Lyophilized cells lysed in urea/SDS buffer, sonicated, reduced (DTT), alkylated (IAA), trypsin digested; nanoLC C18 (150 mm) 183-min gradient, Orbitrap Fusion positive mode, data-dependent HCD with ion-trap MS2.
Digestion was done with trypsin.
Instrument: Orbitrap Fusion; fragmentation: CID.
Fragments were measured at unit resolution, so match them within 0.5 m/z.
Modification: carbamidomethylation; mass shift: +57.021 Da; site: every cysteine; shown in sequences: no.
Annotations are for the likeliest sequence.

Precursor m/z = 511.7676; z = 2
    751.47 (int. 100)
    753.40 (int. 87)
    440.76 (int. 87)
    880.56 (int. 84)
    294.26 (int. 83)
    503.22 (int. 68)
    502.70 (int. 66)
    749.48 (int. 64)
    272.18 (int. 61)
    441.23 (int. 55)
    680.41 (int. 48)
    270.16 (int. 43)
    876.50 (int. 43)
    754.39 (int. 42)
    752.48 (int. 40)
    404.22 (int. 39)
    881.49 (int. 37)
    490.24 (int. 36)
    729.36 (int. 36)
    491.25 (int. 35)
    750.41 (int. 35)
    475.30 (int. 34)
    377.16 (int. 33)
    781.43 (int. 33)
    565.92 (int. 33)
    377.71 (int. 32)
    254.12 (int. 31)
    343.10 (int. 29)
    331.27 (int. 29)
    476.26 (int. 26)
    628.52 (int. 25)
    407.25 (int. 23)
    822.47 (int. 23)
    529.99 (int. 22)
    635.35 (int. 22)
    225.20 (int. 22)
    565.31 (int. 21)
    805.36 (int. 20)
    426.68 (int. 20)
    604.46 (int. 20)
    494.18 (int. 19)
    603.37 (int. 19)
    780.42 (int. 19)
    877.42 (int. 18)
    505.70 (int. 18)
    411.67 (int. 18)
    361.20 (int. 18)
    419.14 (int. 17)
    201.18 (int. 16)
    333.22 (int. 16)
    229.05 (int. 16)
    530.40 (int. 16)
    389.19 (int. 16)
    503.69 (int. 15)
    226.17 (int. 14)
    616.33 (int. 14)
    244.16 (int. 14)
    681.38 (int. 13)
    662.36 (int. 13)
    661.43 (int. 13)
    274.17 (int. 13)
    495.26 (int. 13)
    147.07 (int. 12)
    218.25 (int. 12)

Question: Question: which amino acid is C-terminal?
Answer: Lysine (K)

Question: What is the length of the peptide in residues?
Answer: Length: 9 residues.

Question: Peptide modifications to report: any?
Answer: No, there is none to report.

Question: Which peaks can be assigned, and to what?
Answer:
- 147.07: y1
- 274.17: b3
- 294.26: y2
- 361.20: a4
- 389.19: b4
- 407.25: y3
- 440.76: y7++
- 503.22: parent-H2O++
- 616.33: b6
- 729.36: b7
- 749.48: y6
- 750.41: y6 iso1
- 876.50: b8
- 877.42: b8 iso1
- 880.56: y7
- 881.49: y7 iso1

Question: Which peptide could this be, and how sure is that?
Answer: AAMDQVLFK
Match probability: 0.99